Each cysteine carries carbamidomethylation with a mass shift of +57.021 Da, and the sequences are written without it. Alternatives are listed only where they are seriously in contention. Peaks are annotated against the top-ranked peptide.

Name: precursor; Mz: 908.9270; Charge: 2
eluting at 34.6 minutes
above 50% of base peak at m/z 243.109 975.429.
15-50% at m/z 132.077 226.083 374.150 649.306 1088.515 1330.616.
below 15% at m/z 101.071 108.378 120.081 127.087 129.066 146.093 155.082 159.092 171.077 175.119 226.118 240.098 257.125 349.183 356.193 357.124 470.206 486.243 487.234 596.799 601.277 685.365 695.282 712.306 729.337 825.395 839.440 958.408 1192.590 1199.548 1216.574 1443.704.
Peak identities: 175.119 is y1 +R | 349.183 is y3 +SS | 486.243 is y4 +H | 649.306 is y5 +Y | 975.429 is y8 +PND | 1088.515 is y9 +I | 1216.574 is y10 +Q | 1330.616 is y11 +N | 1443.704 is y12 +L | 243.109 is b2 +NQ | 374.150 is b3 +M | 487.234 is b4 +L | 601.277 is b5 +N | 729.337 is b6 +Q | 958.408 is y8-NH3 | 1199.548 is y10-NH3 | 226.083 is b2-NH3 | 357.124 is b3-NH3 | 470.206 is b4-NH3 | 712.306 is b6-NH3 | 825.395 is b7-NH3 | 356.193 is int(LNQ) | 101.071 is Q immonium
Possible sequences:
1. NQMLNQIPNDYHSSR [0.99]
Modified residues: none
Error: +4.0 ppm
Bond coverage: 10 of 14
Taxon: Mus musculus
Peptide ends: one end was not made by the enzyme
Order not shown by the fragments: N1-Q2, P8-D10

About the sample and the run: Organism of origin: Mus musculus. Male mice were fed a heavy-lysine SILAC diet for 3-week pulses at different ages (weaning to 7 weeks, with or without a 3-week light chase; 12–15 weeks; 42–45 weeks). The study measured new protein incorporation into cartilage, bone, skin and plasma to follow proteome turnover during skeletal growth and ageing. Bone/cartilage: DTT/IAA, 4 M GuHCl, trypsin; plasma and cryomilled skin: urea/SDS extraction, methanol/chloroform precipitation, trypsin; C18 SPE. Nano-LC (50 cm EASY-Spray, 60 min gradient) on Orbitrap Fusion Lumos or Q Exactive HF. The sample: treatment: pulsed SILAC heavy lysine diet. The enzyme used for digestion was trypsin. MS/MS fragmentation: HCD.